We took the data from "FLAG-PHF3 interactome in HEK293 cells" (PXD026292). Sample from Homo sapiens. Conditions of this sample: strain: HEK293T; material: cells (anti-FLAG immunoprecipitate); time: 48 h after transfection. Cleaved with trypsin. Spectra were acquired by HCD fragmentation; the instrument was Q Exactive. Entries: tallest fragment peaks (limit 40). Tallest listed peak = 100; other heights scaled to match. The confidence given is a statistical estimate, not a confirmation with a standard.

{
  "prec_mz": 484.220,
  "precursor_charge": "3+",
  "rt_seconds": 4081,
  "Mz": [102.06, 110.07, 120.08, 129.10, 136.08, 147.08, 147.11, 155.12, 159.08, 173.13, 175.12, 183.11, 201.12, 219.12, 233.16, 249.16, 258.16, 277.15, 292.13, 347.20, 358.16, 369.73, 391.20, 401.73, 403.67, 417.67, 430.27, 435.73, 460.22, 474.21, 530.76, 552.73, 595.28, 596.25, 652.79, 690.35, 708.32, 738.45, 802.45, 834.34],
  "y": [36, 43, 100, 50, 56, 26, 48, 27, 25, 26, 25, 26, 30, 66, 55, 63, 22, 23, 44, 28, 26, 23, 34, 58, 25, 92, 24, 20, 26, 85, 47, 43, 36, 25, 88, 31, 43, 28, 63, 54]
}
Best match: LSHEDDHILEDAG
Match probability: 0.99
Modifications: none
Chemical formula: C60H91N17O25
Bonds covered: 6 of 12
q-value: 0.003
From protein: PHD finger protein 3 (PHF3, Q92576)
Residues: 328-340
Organism: Homo sapiens
Neutral mass: 1449.638 Da
What each peak is: immonium E (102.06), immonium H (110.07), y(2) (147.08), a(2) (173.13), b(2)-H2O (183.11), b(2) (201.12), int(LED) (358.16), b(7)^2 (417.67), b(8)^2 (474.21), b(9)^2 (530.76), b(10)^2 (595.28), b(11)^2 (652.79), b(7) (834.34)